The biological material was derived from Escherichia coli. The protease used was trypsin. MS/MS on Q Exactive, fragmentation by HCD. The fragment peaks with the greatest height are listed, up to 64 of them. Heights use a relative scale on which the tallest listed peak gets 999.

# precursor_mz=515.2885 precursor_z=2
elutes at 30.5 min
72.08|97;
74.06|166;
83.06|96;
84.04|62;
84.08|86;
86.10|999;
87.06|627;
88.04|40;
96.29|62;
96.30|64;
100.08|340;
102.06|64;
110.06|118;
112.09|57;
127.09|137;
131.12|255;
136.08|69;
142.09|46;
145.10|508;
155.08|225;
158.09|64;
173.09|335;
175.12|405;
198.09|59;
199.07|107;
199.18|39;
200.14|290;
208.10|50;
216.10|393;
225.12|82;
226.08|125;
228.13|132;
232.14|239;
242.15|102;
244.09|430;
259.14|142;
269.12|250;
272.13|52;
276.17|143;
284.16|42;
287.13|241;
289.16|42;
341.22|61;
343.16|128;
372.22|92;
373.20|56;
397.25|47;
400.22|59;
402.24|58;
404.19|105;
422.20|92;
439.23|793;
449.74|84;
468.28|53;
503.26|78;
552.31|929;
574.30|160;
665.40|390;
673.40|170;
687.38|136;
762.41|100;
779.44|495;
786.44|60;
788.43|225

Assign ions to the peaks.
74.06	Imm-T
84.04	Imm-Q-17
86.10	Imm-L/I
87.06	Imm-N
88.04	Imm-D
112.09	Imm-R-17
158.09	y1-17
175.12	y1
225.12	b2-17
242.15	b2
272.13	y2-17
289.16	y2
402.24	y3
449.74	y8-18^2+
673.40	y6
788.43	y7

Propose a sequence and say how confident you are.
LQDGTLLNR
Match confidence: 0.99

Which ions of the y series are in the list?
y1, y2, y3, y6 and y7.